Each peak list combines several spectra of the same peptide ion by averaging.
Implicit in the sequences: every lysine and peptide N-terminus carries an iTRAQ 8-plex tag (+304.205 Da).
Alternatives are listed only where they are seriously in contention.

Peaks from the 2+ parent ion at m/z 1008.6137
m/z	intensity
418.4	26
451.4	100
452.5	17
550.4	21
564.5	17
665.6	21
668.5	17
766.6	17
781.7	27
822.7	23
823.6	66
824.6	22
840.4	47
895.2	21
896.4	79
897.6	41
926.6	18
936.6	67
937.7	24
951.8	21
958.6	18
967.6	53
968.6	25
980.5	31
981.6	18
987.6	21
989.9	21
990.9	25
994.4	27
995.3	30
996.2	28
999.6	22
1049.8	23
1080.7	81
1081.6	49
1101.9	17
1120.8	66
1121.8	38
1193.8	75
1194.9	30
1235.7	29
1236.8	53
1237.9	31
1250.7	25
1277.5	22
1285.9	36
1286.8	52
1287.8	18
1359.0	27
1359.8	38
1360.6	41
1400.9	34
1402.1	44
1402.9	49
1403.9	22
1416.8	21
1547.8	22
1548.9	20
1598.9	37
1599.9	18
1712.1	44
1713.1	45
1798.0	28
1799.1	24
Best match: ISYIDAILGTTLK
Conf.: 99%
Monoisotopic mass: 2015.2128 Da
Intensity explained: 53%
Protein match: Chaperone protein dnaJ A6, chloroplastic (DJA6, Q9SJZ7)
Stretches of unproven order: S2-Y3
Peaks accounted for: 451.4 [y(1)], 564.5 [y(2)], 665.6 [y(3)], 766.6 [y(4)], 823.6 [y(5)], 936.6 [y(6)], 1049.8 [y(7)], 1120.8 [y(8)], 1235.7 [y(9)], 1598.9 [y(12)], 418.4 [b(1)], 668.5 [b(3)], 781.7 [b(4)], 896.4 [b(5)], 967.6 [b(6)], 1080.7 [b(7)], 1193.8 [b(8)], 1250.7 [b(9)], 1547.8 [b(12)-H2O], 999.6 [p-H2O^2], 452.5 [y(1)+i], 824.6 [y(5)+i], 897.6 [b(5)+i], 937.7 [y(6)+i], 968.6 [b(6)+i], 1081.6 [b(7)+i], 1121.8 [y(8)+i], 1194.9 [b(8)+i], 1548.9 [b(12)-H2O+i], 1599.9 [y(12)+i]

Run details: The sample derives from Arabidopsis thaliana. The technique used to fragment the peptides was CID. The fragment scans are low resolution (about ±0.5 m/z).